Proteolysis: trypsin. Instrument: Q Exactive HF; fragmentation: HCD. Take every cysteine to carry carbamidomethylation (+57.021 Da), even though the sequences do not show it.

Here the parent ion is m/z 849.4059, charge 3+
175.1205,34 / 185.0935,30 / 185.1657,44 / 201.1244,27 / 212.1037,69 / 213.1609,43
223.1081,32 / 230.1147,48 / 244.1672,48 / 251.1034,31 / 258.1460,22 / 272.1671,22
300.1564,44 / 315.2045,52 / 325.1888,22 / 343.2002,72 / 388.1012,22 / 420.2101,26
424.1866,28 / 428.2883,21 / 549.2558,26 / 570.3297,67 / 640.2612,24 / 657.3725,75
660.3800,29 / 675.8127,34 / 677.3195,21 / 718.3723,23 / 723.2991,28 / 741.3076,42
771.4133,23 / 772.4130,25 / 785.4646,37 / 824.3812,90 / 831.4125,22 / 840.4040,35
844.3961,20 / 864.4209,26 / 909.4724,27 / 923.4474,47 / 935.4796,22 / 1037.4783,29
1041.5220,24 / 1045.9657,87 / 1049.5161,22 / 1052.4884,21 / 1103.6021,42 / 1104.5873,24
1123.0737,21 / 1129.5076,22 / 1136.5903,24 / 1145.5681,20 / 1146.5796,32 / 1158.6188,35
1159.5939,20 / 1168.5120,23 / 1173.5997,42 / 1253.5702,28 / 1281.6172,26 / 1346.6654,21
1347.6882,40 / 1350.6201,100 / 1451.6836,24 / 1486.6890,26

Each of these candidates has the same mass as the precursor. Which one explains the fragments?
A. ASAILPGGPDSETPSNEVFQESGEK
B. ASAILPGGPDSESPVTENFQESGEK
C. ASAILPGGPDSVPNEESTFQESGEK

A - ASAILPGGPDSETPSNEVFQESGEK. Count the b and y ions that match: 13 for A, 9 for B and 7 for C.

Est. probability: 0.99
Explained peaks: 212.1037 [b3-H2O], 230.1147 [b3], 258.1460 [y2-H2O], 315.2045 [a4], 325.1888 [b4-H2O], 343.2002 [b4], 420.2101 [y4], 424.1866 [int PGGPD], 549.2558 [y5], 675.8127 [y12 2+], 677.3195 [y6], 824.3812 [y7], 923.4474 [y8], 1045.9657 [y20 2+], 1052.4884 [y9], 1253.5702 [y11], 1350.6201 [y12], 1451.6836 [y13]